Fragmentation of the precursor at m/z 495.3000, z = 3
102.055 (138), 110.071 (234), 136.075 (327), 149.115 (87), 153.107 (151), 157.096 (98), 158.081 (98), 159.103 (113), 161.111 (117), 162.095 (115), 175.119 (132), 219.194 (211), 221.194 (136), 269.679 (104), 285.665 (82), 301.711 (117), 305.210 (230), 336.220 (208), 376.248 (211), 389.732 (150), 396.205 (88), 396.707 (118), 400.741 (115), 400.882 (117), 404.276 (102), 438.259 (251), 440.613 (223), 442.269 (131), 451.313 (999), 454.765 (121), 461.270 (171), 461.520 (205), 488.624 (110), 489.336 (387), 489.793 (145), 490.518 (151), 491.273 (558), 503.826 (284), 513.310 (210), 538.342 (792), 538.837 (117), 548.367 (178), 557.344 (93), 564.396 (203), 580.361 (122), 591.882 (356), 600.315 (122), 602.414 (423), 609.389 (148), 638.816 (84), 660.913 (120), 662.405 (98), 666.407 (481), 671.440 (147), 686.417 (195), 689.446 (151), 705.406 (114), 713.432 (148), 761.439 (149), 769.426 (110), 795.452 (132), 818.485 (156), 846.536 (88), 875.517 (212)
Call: (itraq8)-ALLSEGASK(itraq8)
Match probability: 99%
Modified residues: an iTRAQ 8-plex tag on the N-terminus and an iTRAQ 8-plex tag on K9 | Chemical formula: C51[13C]14H114N16[15N]2O20 | Theoretical neutral mass: 1482.8867 Da | Mass error: -5.8 ppm | Share of listed intensity explained: 38% | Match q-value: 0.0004 | Protein match: Uncharacterized protein (PHATRDRAFT_35460, B7FYK3) | Residues: 27-35 | Stretches of unproven order: none
Annotation: imm(E) at 102.055, y2²⁺ at 269.679, intact tag at 305.210, b1 at 376.248, y1 at 451.313, b2 at 489.336, y2 at 538.342, b3 at 602.414, y3 at 609.389, y4 at 666.407, b4-H2O at 671.440, b4 at 689.446, y5 at 795.452, b5 at 818.485, b6 at 875.517

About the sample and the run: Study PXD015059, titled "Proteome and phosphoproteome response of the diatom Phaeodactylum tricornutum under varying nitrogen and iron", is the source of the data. Sample: Phaeodactylum tricornutum. Recorded for this sample: material: cells. Protein cleavage by trypsin. Instrument = LTQ Orbitrap Velos.